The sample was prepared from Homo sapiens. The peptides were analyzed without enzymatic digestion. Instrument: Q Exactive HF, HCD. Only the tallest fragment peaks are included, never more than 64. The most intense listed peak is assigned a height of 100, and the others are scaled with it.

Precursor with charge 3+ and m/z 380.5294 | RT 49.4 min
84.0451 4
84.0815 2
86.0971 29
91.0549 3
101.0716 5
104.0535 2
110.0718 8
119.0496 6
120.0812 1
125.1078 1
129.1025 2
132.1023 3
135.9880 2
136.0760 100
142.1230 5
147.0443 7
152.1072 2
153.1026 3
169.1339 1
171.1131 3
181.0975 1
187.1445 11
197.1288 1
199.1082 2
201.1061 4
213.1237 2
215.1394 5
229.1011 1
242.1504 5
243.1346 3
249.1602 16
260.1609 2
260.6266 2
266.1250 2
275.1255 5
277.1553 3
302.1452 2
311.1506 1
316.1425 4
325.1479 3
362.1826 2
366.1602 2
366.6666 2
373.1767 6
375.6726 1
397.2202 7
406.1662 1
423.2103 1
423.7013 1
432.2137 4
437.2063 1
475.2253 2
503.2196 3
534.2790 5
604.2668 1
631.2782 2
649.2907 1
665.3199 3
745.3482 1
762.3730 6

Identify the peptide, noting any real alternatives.
1) YLTPMHHQL 99%

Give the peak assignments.
- imm Q-17, 84.0451
- imm L/I, 86.0971
- imm Q, 101.0716
- imm M, 104.0535
- imm H, 110.0718
- y1, 132.1023
- imm Y, 136.0760
- internal-TP-28, 171.1131
- internal-TP-18, 181.0975
- internal-LT-28, 187.1445
- internal-LT-18, 197.1288
- internal-TP, 199.1082
- internal-PM-28, 201.1061
- internal-LT, 215.1394
- internal-PM, 229.1011
- y2-18, 242.1504
- y2-17, 243.1346
- a2, 249.1602
- y2, 260.1609
- internal-HQ, 266.1250
- internal-HH, 275.1255
- b2, 277.1553
- internal-PMH, 366.1602
- y6-17^2, 373.1767
- y3, 397.2202
- internal-MHH, 406.1662
- y7-18^2, 423.2103
- y7-17^2, 423.7013
- y7^2, 432.2137
- internal-PMHH, 503.2196
- y4, 534.2790
- internal-PMHHQ, 631.2782
- y5, 665.3199
- y6-17, 745.3482
- y6, 762.3730

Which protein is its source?
Homeobox protein OTX2 (OTX2, P32243), residues 204 to 212.

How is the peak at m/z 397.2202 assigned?
m/z 397.2202 is due to y3, that is, the last 3 residues (HQL), charge 1+.

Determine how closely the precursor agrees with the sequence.
The error is +6.2 ppm relative to the theoretical m/z of 380.5271.

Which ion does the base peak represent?
The ion imm Y gives the peak at m/z 136.0760; it corresponds to the immonium ion of tyrosine.